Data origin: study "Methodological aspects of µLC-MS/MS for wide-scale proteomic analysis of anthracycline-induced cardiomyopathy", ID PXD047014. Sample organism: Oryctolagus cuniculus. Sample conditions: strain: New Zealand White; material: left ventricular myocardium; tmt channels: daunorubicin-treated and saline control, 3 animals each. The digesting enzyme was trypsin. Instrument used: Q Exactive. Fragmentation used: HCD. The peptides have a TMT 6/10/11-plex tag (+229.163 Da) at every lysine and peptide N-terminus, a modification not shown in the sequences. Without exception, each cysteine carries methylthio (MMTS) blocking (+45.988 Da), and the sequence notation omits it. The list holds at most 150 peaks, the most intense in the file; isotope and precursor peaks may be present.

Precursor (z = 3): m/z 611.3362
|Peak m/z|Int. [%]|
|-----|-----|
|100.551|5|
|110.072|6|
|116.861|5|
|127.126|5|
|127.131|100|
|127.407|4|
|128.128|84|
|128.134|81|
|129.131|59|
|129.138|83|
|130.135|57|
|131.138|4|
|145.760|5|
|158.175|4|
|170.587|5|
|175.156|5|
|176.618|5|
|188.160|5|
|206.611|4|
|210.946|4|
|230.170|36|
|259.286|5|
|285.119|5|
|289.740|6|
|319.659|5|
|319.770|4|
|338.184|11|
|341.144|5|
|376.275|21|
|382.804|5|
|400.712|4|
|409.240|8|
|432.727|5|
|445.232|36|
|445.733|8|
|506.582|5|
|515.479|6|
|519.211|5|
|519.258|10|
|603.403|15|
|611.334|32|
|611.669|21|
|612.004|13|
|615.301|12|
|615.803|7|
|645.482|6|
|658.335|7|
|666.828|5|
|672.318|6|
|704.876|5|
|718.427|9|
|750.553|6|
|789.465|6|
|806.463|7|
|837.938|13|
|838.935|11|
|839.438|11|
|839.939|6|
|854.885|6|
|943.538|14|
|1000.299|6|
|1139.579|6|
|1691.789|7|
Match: SSDRVDGPADNLK
How sure: confident
Calculated monoisotopic mass: 1830.9841 Da
Error: +1.4 ppm
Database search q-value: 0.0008
Interpreted peaks: reporter 127.126, reporter 127.131, reporter 128.128, reporter 128.134, reporter 129.131, reporter 129.138, reporter 130.135, reporter 131.138, tag ion 230.170, b4^2+ 338.184, DGPA internal 341.144, y1 376.275, b6^2+ 445.232, b6^2+ iso1 445.733, b3 519.258, y3 603.403, parent^3+ 611.334, parent^3+ iso1 611.669, parent^3+ iso2 612.004, b10^2+ 615.301, b10^2+ iso1 615.803, b4-17 658.335, b11^2+ 672.318, y4 718.427, y5 789.465, y7 943.538